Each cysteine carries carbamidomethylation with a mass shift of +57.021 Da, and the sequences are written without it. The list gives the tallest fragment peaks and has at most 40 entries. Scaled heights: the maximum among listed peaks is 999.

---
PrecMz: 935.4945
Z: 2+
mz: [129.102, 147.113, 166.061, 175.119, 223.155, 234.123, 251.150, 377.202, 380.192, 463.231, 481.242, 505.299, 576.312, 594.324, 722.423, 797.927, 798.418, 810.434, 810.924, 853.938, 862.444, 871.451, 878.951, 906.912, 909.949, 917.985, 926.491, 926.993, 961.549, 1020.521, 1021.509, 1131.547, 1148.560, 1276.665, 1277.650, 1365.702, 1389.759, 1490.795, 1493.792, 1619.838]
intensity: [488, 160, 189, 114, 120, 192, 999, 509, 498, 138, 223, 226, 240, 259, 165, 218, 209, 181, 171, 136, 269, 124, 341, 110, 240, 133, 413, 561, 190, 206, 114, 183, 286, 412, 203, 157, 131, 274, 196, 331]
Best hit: LHETLKQCQNLKTEK (prob. 0.99)
Chemical formula: C79H136N24O26S
Error: -1.8 ppm
Protein match: Nuclear mitotic apparatus protein 1 (Numa1, E9Q7G0)
Residues: 290-304
Protein's organism: Mus musculus
Measured neutral mass: 1868.974 Da
Order not fixed by the main ion series: C8-L11
Ions assigned:
129.102  y1-H2O
147.113  y1
223.155  a2
251.150  b2
377.202  y3
380.192  b3
463.231  b4-H2O
481.242  b4
505.299  y4
576.312  b5-H2O
594.324  b5
722.423  b6
797.927  b13²⁺
798.418  b13²⁺ 13C
810.434  y13²⁺
810.924  y13²⁺ 13C
853.938  b14-NH3²⁺
862.444  b14²⁺
878.951  y14²⁺
926.491  precursor-H2O²⁺
926.993  precursor-NH3²⁺
1020.521  y8
1021.509  y8 13C
1131.547  y9-NH3
1148.560  y9
1276.665  y10
1277.650  y10 13C
1365.702  b11
1389.759  y11
1490.795  y12
1493.792  b12
1619.838  y13

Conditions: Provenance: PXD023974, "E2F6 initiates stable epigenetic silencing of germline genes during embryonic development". The sample was obtained from Mus musculus. The sample: strain: E14TG2a embryonic stem cells; material: nuclear extract; genotype: 3xHA-E2F6 expressing; treatment: anti-HA immunoprecipitation. The mass spectrometer used for acquisition was Q Exactive Plus.